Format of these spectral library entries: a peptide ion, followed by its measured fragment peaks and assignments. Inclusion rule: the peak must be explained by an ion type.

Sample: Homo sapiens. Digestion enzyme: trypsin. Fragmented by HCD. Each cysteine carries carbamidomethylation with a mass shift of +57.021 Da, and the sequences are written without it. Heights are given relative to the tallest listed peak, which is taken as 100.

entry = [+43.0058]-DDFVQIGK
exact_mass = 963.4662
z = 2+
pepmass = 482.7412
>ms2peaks
1. 120.081 | 100 "F immonium"
2. 129.102 | 16 "y(1)-H2O"
3. 131.045 | 35 "a(1)"
4. 147.113 | 7 "y(1)"
5. 159.040 | 53 "b(1)"
6. 186.124 | 5 "y(2)-H2O"
7. 204.134 | 48 "y(2)"
8. 228.134 | 25 "internal VQ"
9. 235.108 | 15 "internal DF-CO"
10. 263.102 | 10 "internal DF"
11. 274.067 | 17 "b(2)"
12. 317.218 | 37 "y(3)"
13. 375.203 | 5 "internal FVQ"
14. 393.141 | 6 "a(3)"
15. 421.134 | 12 "b(3)"
16. 427.266 | 15 "y(4)-H2O"
17. 428.249 | 28 "y(4)-NH3"
18. 445.277 | 24 "y(4)"
19. 490.229 | 6 "internal DFVQ"
20. 544.345 | 40 "y(5)"
21. 691.411 | 17 "y(6)"
22. 806.435 | 19 "y(7)"
$$$$
P(correct): 99%